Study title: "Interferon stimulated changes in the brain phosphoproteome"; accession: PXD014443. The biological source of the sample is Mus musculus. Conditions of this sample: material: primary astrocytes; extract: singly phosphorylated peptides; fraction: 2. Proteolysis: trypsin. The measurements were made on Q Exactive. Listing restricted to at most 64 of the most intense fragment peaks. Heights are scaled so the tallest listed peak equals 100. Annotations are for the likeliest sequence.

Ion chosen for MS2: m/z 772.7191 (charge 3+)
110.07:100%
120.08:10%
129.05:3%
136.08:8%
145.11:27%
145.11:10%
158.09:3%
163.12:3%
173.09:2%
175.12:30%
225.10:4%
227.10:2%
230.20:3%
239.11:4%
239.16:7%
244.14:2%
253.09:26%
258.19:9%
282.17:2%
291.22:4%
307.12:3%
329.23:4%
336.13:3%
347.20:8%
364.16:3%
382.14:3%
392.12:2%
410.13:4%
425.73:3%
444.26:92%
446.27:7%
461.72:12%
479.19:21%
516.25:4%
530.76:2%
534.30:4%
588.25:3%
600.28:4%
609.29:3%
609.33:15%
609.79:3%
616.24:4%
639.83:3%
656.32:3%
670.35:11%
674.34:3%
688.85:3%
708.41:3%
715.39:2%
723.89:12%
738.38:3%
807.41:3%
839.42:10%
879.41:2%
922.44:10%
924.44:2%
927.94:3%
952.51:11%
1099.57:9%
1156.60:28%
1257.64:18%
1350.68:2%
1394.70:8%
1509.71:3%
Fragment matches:
  175.12 y1+
  347.20 y3+
  446.27 y4+
  609.33 y5+
  738.38 y6+
  839.42 y7+
  952.51 y8+
  1099.57 y9+
  1156.60 y10+
  1257.64 y11+
  1394.70 y12+
  258.19 b1+
  329.23 b2+
  444.26 b3+
  670.35 b5+
  807.41 b6+
  922.44 b7+
  461.72 b7++
  609.29 b10++
  158.09 y1-NH3+
  688.85 y12-H2O++
  879.41 y15-H2O++
  927.94 y16-H2O++
  600.28 b10-H2O++
  230.20 a1+
  173.09 internal AT
  225.10 internal HD-CO
  227.10 internal PE
  239.11 internal HT
  253.09 internal HD
  364.16 internal PEH
  382.14 internal EHD
  479.19 internal DPEH
  616.24 internal PEHDH
  110.07 immonium H
  120.08 immonium F
  136.08 immonium Y
  145.11 intact tag
  609.79 b10++ M+1
ID: [iTRAQ4plex]-IADPEHDHTGFLTEYVATR - 99%
Chemical formula: C100[13C]3H154N27[15N]O33
Mass error: +2.2 ppm
Bonds covered: 16 of 18
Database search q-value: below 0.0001
From protein: Mitogen-activated protein kinase 3 (Mapk3, Q63844)
Residues: 191-209